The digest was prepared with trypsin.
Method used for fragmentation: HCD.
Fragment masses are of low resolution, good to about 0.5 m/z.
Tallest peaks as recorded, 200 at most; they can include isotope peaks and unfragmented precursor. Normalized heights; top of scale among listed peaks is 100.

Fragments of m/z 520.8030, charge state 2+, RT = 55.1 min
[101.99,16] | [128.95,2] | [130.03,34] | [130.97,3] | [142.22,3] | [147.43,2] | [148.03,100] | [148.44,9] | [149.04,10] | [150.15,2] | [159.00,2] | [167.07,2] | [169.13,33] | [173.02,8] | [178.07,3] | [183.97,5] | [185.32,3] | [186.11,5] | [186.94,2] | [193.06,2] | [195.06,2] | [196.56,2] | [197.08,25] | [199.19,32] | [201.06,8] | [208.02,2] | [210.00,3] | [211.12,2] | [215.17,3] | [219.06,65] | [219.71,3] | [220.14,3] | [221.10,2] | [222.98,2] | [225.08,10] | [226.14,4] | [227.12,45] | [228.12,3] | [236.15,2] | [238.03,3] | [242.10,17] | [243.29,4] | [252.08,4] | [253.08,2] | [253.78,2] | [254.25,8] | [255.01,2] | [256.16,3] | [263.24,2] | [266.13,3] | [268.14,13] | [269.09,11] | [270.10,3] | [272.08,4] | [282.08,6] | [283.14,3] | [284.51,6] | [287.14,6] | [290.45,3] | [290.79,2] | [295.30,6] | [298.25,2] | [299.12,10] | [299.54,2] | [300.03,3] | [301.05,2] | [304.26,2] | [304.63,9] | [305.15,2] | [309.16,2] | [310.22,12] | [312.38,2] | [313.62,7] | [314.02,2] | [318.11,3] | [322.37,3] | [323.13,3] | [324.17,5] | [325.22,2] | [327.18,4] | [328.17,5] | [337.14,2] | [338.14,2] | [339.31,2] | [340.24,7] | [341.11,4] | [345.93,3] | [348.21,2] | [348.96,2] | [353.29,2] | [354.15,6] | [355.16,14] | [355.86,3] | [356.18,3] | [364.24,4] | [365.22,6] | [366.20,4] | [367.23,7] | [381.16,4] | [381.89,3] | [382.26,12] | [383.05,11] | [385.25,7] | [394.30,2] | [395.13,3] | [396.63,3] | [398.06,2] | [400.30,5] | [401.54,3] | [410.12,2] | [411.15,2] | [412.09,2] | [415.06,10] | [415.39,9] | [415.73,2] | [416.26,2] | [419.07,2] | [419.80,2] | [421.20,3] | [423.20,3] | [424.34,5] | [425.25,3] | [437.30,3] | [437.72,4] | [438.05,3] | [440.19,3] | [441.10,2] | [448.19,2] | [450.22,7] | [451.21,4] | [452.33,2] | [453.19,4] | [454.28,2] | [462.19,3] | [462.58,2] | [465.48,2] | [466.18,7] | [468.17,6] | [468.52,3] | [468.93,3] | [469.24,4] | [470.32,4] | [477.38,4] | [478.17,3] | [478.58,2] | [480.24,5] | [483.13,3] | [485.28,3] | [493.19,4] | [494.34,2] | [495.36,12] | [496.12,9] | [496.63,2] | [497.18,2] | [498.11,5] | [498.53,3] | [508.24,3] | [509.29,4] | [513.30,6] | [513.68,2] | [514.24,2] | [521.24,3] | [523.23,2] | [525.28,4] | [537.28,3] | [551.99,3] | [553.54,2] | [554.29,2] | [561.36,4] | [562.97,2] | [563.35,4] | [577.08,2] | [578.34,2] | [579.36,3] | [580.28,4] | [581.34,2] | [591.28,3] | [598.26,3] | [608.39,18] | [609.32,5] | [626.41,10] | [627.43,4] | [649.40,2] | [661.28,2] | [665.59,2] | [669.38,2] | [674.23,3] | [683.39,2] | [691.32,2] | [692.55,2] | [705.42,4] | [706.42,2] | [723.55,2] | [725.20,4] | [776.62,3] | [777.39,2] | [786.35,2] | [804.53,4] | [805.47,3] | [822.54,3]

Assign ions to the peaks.
148.03 -> y1, 219.06 -> y2, 318.11 -> y3, 415.06 -> y4, 227.12 -> b2, 340.24 -> b3, 525.28 -> b5, 626.41 -> b6, 822.54 -> b8, 130.03 -> y1-H2O, 608.39 -> b6-H2O, 705.42 -> b7-H2O, 199.19 -> a2, 627.43 -> b6 13C

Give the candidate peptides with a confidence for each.
1) ILLQGTPVAE, secure

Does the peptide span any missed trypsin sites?
No.

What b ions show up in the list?
b2, b3, b5, b6 and b8.

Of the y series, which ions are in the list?
y1, y2, y3 and y4.